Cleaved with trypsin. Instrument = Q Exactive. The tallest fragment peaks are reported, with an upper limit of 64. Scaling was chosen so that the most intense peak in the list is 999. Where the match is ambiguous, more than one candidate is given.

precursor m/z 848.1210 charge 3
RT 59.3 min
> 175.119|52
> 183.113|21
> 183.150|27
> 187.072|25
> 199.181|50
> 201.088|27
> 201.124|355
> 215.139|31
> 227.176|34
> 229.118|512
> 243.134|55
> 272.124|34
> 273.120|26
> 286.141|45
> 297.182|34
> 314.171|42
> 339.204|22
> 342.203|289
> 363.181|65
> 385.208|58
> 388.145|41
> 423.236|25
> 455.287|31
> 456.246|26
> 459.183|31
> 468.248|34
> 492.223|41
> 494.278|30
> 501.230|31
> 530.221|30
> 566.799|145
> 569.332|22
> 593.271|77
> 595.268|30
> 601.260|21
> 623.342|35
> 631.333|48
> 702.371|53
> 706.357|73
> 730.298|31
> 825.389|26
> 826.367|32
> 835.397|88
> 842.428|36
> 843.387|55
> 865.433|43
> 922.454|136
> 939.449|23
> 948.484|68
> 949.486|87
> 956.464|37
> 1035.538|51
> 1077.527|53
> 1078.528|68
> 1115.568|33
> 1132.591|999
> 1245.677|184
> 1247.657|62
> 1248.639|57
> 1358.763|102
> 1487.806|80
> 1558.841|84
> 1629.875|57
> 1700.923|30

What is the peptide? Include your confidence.
DLLLDSNAAAAELLPLGYAHATFR
Confidence: 0.90

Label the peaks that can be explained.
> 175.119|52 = y1
> 183.113|21 = ?
> 183.150|27 = ?
> 187.072|25 = ?
> 199.181|50 = LL-CO internal
> 201.088|27 = AE internal
> 201.124|355 = a2
> 215.139|31 = EL-CO internal
> 227.176|34 = LL internal
> 229.118|512 = b2
> 243.134|55 = EL internal
> 272.124|34 = AAE internal
> 273.120|26 = SNA internal
> 286.141|45 = ?
> 297.182|34 = ?
> 314.171|42 = AEL internal
> 339.204|22 = ?
> 342.203|289 = b3
> 363.181|65 = ?
> 385.208|58 = ?
> 388.145|41 = DSNA internal
> 423.236|25 = y3
> 455.287|31 = b4
> 456.246|26 = ?
> 459.183|31 = ?
> 468.248|34 = ?
> 492.223|41 = ?
> 494.278|30 = y4
> 501.230|31 = ?
> 530.221|30 = ?
> 566.799|145 = y10++
> 569.332|22 = ?
> 593.271|77 = ?
> 595.268|30 = ?
> 601.260|21 = ?
> 623.342|35 = y11++
> 631.333|48 = y5
> 702.371|53 = y6
> 706.357|73 = ?
> 730.298|31 = ?
> 825.389|26 = ?
> 826.367|32 = ?
> 835.397|88 = ?
> 842.428|36 = b8
> 843.387|55 = ?
> 865.433|43 = y7
> 922.454|136 = y8
> 939.449|23 = ?
> 948.484|68 = ?
> 949.486|87 = ?
> 956.464|37 = ?
> 1035.538|51 = y9
> 1077.527|53 = ?
> 1078.528|68 = ?
> 1115.568|33 = y10-NH3
> 1132.591|999 = y10
> 1245.677|184 = y11
> 1247.657|62 = ?
> 1248.639|57 = ?
> 1358.763|102 = y12
> 1487.806|80 = y13
> 1558.841|84 = y14
> 1629.875|57 = y15
> 1700.923|30 = y16
Likely also present: EGVVTVEESNTFGLELELTEGMR/3 at m/z 847.08, with 187.072 [b2], 286.141 [b3], 363.181 [y3], 385.208 [b4], 492.223 [y4], 593.271 [y5], 706.357 [y6], 835.397 [y7], 948.484 [y8], 1077.527 [y9]